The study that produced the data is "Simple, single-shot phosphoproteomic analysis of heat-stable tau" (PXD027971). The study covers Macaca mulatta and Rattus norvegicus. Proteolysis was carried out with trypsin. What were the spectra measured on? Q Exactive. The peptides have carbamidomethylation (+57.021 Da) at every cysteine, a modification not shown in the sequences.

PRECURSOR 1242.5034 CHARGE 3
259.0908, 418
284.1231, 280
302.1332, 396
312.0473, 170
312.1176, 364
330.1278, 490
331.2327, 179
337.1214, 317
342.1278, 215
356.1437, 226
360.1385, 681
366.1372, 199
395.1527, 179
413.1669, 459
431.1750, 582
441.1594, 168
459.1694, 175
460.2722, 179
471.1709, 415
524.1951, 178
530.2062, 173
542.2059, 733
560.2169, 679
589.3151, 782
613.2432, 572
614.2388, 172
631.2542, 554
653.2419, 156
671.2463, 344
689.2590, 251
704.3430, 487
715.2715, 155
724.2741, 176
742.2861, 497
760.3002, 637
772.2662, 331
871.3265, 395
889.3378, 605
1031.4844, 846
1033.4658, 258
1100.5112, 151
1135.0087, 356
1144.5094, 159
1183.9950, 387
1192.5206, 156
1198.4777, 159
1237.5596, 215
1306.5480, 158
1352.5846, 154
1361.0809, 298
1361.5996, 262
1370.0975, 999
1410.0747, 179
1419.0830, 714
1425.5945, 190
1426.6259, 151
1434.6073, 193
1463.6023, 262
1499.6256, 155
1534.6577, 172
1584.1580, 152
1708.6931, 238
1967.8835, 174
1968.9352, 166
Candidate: AETEEAEEPEEDGEDNVSGSASKHS[+79.9663]PTEDEEIAK
Certainty: 90%
Elemental formula: C146H226N39O73P | Theoretical neutral mass: 3724.4909 Da | Matched intensity: 74% | Bond coverage: 13 of 33 | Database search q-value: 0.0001 | Organism: Rattus norvegicus | Precursor neutral mass: 3724.488 Da | Order taken from the database: A1-T3, P9-D12, G13-H24, P26-E28, I32-K34
Ions assigned:
259.0908, 418 internal EE
284.1231, 280 b3-H2O
302.1332, 396 b3
312.0473, 170 none
312.1176, 364 internal EEA-H2O
330.1278, 490 internal EEA
331.2327, 179 y3
337.1214, 317 none
342.1278, 215 internal ETE-H2O
356.1437, 226 internal EEP
360.1385, 681 internal ETE
366.1372, 199 none
395.1527, 179 none
413.1669, 459 b4-H2O
431.1750, 582 b4
441.1594, 168 none
459.1694, 175 internal EEAE
460.2722, 179 y4
471.1709, 415 internal PEED
524.1951, 178 none
530.2062, 173 internal KHS[+79.9663]P
542.2059, 733 b5-H2O
560.2169, 679 b5
589.3151, 782 y5
613.2432, 572 b6-H2O
614.2388, 172 none
631.2542, 554 b6
653.2419, 156 none
671.2463, 344 none
689.2590, 251 none
704.3430, 487 y6
715.2715, 155 none
724.2741, 176 none
742.2861, 497 b7-H2O
760.3002, 637 b7
772.2662, 331 none
871.3265, 395 b8-H2O
889.3378, 605 b8
1031.4844, 846 y9
1033.4658, 258 none
1100.5112, 151 y10-H3PO4
1135.0087, 356 y22-H3PO4²⁺
1144.5094, 159 none
1183.9950, 387 y22²⁺
1192.5206, 156 y23-H3PO4²⁺
1198.4777, 159 y10
1237.5596, 215 y11-H3PO4
1306.5480, 158 none
1352.5846, 154 none
1361.0809, 298 none
1361.5996, 262 none
1370.0975, 999 y26-H3PO4²⁺
1410.0747, 179 y26-H2O²⁺
1419.0830, 714 y26²⁺
1425.5945, 190 none
1426.6259, 151 none
1434.6073, 193 y27-H3PO4²⁺
1463.6023, 262 none
1499.6256, 155 none
1534.6577, 172 y29-H3PO4²⁺
1584.1580, 152 none
1708.6931, 238 none
1967.8835, 174 none
1968.9352, 166 none